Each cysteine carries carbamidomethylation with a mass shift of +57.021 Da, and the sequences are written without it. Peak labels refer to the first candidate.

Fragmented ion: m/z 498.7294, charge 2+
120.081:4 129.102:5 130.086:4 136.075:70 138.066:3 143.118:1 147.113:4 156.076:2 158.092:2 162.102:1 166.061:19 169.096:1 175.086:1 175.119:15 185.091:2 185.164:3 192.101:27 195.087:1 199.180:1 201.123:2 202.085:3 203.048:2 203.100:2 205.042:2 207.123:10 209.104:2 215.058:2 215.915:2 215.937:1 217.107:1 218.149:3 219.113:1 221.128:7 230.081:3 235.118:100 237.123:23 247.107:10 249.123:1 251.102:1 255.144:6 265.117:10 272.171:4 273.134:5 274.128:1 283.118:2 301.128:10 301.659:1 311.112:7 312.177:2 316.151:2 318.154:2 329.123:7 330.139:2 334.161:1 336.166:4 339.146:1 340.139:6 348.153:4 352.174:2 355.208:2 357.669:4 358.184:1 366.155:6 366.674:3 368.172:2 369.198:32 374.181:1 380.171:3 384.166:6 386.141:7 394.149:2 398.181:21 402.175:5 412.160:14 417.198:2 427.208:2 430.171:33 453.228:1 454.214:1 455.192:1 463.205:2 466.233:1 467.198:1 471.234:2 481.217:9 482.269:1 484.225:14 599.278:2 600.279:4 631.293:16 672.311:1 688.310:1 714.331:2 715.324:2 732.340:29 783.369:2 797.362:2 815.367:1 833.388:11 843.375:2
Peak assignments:
ion	m/z
Imm-Y	136.075
y3	369.198
y6	732.340
a2	237.123
y5	631.293
y1	175.119
y4	484.225
y7	833.388
b2-H2O	247.107
b2	265.117
Imm-F	120.081
y6-H2O 2+	357.669
b3-H2O	348.153
y6 2+	366.674
y5 2+	316.151
y6-H2O	714.331
y2	312.177
y1-NH3	158.092
y3-NH3	352.174
y7 2+	417.198
y4-NH3	467.198
What it could be:
1. YTTFDGHR (99%)
Mods: none
Precursor mass error: -1.9 ppm
Share of listed intensity explained: 38%
Backbone bonds with an ion: 7 of 7
Taxon: Mus musculus
Cleavage: one end was not made by the enzyme
Stretches of unproven order: none

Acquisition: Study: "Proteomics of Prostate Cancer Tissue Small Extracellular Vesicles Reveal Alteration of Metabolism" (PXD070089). This one is from Mus musculus. Conditions of this sample: material: prostate tissue small extracellular vesicles; extract: ultracentrifugation with iodixanol density cushion. The protein sample was treated with trypsin for digestion. Fragmentation: HCD; instrument: Q Exactive HF.